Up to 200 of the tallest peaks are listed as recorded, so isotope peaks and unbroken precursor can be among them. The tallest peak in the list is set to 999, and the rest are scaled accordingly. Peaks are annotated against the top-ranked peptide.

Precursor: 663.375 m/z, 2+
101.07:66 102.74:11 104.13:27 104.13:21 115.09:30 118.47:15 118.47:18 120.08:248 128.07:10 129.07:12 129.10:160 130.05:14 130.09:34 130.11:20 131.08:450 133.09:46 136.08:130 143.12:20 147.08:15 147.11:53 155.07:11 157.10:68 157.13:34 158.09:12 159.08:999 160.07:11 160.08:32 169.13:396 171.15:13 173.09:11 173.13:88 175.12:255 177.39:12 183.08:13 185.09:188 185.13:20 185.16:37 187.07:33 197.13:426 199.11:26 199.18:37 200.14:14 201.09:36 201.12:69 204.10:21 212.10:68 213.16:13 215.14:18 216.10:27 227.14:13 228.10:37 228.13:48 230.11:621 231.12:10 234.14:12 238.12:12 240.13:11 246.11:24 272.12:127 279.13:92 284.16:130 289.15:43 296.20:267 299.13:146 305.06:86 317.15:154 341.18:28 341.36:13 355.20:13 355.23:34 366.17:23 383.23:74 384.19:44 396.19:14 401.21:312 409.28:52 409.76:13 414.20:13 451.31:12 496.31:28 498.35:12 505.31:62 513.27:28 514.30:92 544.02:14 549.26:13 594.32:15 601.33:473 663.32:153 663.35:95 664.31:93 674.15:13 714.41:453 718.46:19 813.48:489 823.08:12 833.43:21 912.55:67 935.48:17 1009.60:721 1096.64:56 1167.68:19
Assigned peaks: 131.08 a2, 157.10 int. SP-28, 158.09 y1-17, 159.08 b2, 160.08 b2 isotope, 169.13 int. PV-28, 173.13 int. IS-28, 175.12 y1, 185.09 int. SP, 185.16 int. VI-28, 197.13 int. PV, 201.12 int. IS, 212.10 b3-18, 213.16 int. VI, 230.11 b3, 231.12 b3 isotope, 284.16 int. SPV, 289.15 a4, 296.20 int. PVV, 299.13 b4-18, 317.15 b4, 355.20 int. ASPV, 383.23 int. SPVV, 384.19 y3-17, 396.19 b5-18, 401.21 y3, 409.28 int. PVVI, 414.20 b5, 496.31 int. PVVIS, 505.31 y9^2, 513.27 b6, 514.30 y4, 594.32 b7-18, 601.33 y5, 714.41 y6, 813.48 y7, 912.55 y8, 1009.60 y9, 1096.64 y10, 1167.68 y11
Putative peptide: SAASPVVISIPER (prob. 99%)
Chemical formula: C58H100N16O19
Calculated mass: 1324.7351 Da
Intensity explained: 76%
Bonds covered: 10 of 12
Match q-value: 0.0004
Organism: Mus musculus
Order not shown by the fragments: S1-A2, P11-E12

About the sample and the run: The sample comes from Mus musculus. The protein sample was treated with trypsin for digestion. MS/MS acquired on Q Exactive HF. Processing: isotope clusters collapsed and converted to charge 1; other peaks left as measured.